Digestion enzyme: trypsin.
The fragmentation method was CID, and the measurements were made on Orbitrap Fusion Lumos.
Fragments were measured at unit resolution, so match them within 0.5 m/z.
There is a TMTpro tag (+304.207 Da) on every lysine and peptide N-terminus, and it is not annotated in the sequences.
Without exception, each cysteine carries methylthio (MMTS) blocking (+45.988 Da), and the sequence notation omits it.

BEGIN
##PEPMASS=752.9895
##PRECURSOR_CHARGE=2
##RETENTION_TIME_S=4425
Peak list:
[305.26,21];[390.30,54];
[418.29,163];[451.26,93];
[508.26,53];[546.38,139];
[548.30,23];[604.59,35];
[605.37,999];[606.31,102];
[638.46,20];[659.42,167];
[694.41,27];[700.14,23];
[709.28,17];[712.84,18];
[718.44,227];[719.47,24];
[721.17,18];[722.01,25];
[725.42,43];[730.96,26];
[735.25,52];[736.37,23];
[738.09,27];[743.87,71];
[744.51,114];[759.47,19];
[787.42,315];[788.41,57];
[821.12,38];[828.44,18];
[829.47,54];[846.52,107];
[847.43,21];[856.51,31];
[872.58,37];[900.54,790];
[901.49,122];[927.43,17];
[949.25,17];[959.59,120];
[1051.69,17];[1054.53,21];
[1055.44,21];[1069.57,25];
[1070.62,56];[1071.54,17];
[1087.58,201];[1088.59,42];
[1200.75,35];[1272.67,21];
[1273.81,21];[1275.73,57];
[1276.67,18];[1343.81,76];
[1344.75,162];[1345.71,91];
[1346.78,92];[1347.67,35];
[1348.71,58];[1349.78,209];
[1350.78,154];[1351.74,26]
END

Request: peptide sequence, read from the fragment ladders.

Precursor m/z 752.9895 at 2+ works out to 1503.964 Da neutral mass.

Here is the y series, read from the C-terminus and starting from water plus a proton (19.018):
y1 451.26: +432.24 = K(+304.21)
y2 508.26: +57.00 = G
y3 605.37: +97.11 = P
y4 718.44: +113.07 = L/I
y5 846.52: +128.08 = Q
y6 959.59: +113.07 = L/I
y7 1087.58: +127.99 = Q
Beyond the last y ion, up to the whole peptide (MH+): 417.39 = L/I with the terminal +304.21

b series from the N-terminal end, starting value H+ (1.007):
b1 418.29: +417.28 = L/I with the terminal +304.21
b2 546.38: +128.09 = Q
b3 659.42: +113.04 = L/I
b4 787.42: +128.00 = Q
b5 900.54: +113.12 = L/I
b7 1054.53: +153.99 = a gap that could be G + P
Between the last b ion and the whole peptide (MH+ - H2O): 432.43 = K(+304.21)

We match the spectrum to IQLQLPGK, calculated mass 1503.963 Da. The mass differences alone cannot distinguish L from I.

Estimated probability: 0.99
Peaks accounted for: 451.26 y1 | 508.26 y2 | 605.37 y3 | 718.44 y4 | 846.52 y5 | 959.59 y6 | 1087.58 y7 | 418.29 b1 | 546.38 b2 | 659.42 b3 | 787.42 b4 | 900.54 b5 | 1054.53 b7 | 829.47 y5-NH3 | 1070.62 y7-NH3 | 390.30 a1 | 872.58 a5 | 606.31 y3 13C | 719.47 y4 13C | 788.41 b4 13C | 847.43 y5 13C | 901.49 b5 13C | 1071.54 y7-NH3 13C | 1088.59 y7 13C